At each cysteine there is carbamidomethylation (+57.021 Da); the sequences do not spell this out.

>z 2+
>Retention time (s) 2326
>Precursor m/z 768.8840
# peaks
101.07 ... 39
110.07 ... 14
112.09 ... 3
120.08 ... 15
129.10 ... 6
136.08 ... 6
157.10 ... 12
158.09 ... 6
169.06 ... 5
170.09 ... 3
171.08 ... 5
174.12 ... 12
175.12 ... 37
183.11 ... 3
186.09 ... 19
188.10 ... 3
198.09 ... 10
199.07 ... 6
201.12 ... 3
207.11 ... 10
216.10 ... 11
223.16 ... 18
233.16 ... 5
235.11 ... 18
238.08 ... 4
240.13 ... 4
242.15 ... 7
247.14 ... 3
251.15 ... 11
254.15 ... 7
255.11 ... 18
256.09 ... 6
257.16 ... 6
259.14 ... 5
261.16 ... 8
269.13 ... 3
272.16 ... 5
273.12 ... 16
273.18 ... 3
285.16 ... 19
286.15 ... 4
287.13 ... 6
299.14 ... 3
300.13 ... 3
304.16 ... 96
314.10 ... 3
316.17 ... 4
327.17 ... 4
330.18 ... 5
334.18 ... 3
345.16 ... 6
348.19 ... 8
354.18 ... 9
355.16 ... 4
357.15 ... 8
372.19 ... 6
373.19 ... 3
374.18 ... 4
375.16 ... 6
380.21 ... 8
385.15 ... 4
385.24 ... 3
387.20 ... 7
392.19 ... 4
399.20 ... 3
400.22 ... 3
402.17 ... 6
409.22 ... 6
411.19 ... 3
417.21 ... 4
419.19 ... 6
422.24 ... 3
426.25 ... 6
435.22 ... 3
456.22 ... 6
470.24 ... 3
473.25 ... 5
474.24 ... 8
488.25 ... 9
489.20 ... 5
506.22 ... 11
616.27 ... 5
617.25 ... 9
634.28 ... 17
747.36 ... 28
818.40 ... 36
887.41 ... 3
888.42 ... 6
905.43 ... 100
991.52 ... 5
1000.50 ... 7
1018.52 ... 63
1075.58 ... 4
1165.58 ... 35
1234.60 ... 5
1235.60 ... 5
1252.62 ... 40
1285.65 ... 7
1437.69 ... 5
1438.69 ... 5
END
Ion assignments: {"imm. Q": 101.07, "imm. R-NH3": 112.09, "imm. F": 120.08, "a2": 129.10, "b2": 157.10, "y1-NH3": 158.09, "y1": 175.12, "int. LS-H2O": 183.11, "int. GQ": 186.09, "int. QS-CO": 188.10, "int. QS-H2O": 198.09, "int. LS": 201.12, "int. SF-CO": 207.11, "int. QS": 216.10, "int. FL-CO": 233.16, "int. SF": 235.11, "int. LQ": 242.15, "int. LSA-H2O": 254.15, "int. GQS-H2O": 255.11, "a3": 257.16, "int. FL": 261.16, "int. LSA": 272.16, "int. GQS": 273.12, "b3": 285.16, "y2-H2O": 286.15, "y2-NH3": 287.13, "y2": 304.16, "int. SFL-H2O": 330.18, "int. SFL": 348.19, "b4-H2O": 354.18, "b4-NH3": 355.16, "b4": 372.19, "int. LSAL": 385.24, "int. SALQ": 400.22, "y3": 419.19, "int. SFLS": 435.22, "y4-NH3": 489.20, "y4": 506.22, "y5-H2O": 616.27, "y5-NH3": 617.25, "y5": 634.28, "y6": 747.36, "y7": 818.40, "y8-H2O": 887.41, "y8-NH3": 888.42, "y8": 905.43, "y9-H2O": 1000.50, "y9": 1018.52, "y10": 1165.58, "y11-H2O": 1234.60, "y11-NH3": 1235.60, "y11": 1252.62, "y13": 1437.69, "y13 iso1": 1438.69}
Proposed peptide: VGQSFLSALQSDER [almost certain, 99%]
Molecular formula: C65H105N19O24 | Calculated monoisotopic mass: 1535.7580 Da | Backbone bonds with an ion: 13 of 13 | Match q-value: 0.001 | Order taken from the database: none

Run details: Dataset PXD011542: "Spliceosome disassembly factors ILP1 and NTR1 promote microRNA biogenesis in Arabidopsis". The biological material was derived from Arabidopsis thaliana. Experimental condition: material: flowers; genotype: ILP1-GFP transgenic; treatment: pull-down with ILP1-GFP bait; extract: GFP-Trap immunoprecipitate. Enzyme: trypsin. Data were collected with HCD fragmentation on LTQ Orbitrap Elite.